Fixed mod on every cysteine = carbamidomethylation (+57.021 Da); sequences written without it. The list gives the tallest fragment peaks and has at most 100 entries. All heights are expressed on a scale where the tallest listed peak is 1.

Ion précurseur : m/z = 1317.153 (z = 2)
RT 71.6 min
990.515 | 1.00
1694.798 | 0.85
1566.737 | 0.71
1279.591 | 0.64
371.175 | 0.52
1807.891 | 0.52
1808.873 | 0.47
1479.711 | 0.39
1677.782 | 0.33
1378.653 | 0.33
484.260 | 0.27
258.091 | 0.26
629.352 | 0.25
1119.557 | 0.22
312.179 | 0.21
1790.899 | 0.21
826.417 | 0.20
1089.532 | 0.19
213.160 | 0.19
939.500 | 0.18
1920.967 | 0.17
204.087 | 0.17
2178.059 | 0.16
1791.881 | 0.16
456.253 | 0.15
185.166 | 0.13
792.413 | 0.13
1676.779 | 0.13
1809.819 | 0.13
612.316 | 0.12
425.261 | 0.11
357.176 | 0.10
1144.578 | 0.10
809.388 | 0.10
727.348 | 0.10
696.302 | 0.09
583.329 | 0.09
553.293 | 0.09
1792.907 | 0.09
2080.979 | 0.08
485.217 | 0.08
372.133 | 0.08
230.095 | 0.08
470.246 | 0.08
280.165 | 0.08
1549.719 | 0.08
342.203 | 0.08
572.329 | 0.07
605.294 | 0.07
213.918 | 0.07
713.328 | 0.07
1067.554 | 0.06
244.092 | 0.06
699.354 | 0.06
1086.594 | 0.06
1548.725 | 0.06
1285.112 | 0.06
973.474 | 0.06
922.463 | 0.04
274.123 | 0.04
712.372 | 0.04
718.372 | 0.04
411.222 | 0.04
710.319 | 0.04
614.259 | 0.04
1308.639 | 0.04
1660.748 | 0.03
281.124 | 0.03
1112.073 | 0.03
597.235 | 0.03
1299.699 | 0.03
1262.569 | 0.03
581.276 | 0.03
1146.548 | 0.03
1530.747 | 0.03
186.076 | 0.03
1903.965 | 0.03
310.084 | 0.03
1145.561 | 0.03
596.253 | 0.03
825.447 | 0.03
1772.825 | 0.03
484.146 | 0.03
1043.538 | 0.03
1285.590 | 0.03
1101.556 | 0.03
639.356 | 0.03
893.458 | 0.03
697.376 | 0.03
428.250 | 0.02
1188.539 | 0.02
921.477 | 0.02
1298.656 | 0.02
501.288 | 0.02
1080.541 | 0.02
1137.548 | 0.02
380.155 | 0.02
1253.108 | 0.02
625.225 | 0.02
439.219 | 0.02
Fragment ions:
- 990.52: y8
- 1694.80: y14
- 1566.74: y13
- 1279.59: y10
- 371.18: internal PCL
- 1807.89: y15
- 1479.71: y12
- 1677.78: y14-NH3
- 1378.65: y11
- 484.26: internal PCLI
- 258.09: internal PC
- 629.35: y5
- 1119.56: y9
- 312.18: y2
- 826.42: b7
- 1089.53: y18²⁺
- 213.16: b2
- 939.50: b8
- 1920.97: y16
- 2178.06: y18
- 456.25: b4
- 185.17: a2
- 792.41: y6
- 1676.78: y14-H2O
- 612.32: y5-NH3
- 425.26: y3
- 357.18: internal LEN
- 809.39: b7-NH3
- 696.30: b6-NH3
- 553.29: b5
- 2080.98: y17
- 485.22: internal NPCL
- 372.13: internal NPC
- 230.10: internal PC-CO
- 1549.72: y13-NH3
- 342.20: b3
- 572.33: y4
- 713.33: b6
- 1067.55: b9
- 244.09: internal EN
- 699.35: internal PCLIQS
- 1548.73: y13-H2O
- 922.46: b8-NH3
- 274.12: internal CL
- 1308.64: precursor-NH3²⁺
- 1262.57: y10-NH3
- 1146.55: y19²⁺
- 1101.56: y9-H2O
- 893.46: y7
- 428.25: a4
- 921.48: b8-H2O
- 1137.55: b10-NH3
- 439.22: b4-NH3
Best match: VLENPCLIQSTVCEPTYGFIHR
Reliability: 0.99
Competing matches: none
Elemental formula: C116H181N31O35S2 | Monoisotopic mass: 2632.2778 Da | Matched intensity: 78% | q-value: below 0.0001 | Protein match: Integrin beta (DPMN_058430, A0A9D4C1R3) | Location: 184-205 | Organism: Dreissena polymorpha | Order taken from the database: V1-L2, H21-R22

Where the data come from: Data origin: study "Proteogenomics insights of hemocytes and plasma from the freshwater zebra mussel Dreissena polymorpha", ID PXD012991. The sample was sourced from Dreissena polymorpha. Digestion protease: trypsin. Instrument: Q Exactive.